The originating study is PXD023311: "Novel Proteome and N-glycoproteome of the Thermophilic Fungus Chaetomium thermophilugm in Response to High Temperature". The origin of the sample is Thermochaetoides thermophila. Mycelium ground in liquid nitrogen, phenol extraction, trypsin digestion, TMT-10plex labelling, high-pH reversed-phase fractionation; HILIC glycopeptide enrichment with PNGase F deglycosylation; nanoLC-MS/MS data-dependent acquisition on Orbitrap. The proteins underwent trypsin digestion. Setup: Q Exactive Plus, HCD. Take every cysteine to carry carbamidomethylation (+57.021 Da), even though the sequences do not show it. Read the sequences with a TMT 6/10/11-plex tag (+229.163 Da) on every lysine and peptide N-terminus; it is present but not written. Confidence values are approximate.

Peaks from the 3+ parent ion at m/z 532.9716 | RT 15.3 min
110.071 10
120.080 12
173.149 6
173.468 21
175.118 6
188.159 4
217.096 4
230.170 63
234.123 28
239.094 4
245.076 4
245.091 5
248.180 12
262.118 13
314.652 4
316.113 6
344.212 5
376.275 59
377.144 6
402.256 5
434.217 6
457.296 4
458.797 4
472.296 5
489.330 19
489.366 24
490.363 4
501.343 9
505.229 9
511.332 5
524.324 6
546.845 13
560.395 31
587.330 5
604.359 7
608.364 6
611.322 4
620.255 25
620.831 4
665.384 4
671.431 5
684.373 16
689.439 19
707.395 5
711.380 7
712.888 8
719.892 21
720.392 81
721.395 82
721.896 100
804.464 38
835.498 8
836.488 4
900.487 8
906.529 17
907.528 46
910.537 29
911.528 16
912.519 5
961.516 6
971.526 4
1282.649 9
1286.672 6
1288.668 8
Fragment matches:
376.275 → y1 +K
489.330 → y4 2+ +MLK
546.845 → y5 2+ +D
604.359 → y6 2+ +D
505.229 → b2 +CD
620.255 → b3 +D
611.322 → b6 2+ +MLK
230.170 → cleaved tag
Top candidate: CDDMLKK (85%)
Molecular formula: C60[13C]12H124N13[15N]3O19S2
Calculated mass: 1595.8984 Da
Precursor mass error: -3.4 ppm
Matched intensity: 19%
Cleavages seen: 4 of 6
Taxon: Chaetomium thermophilum
Observed mass: 1595.893 Da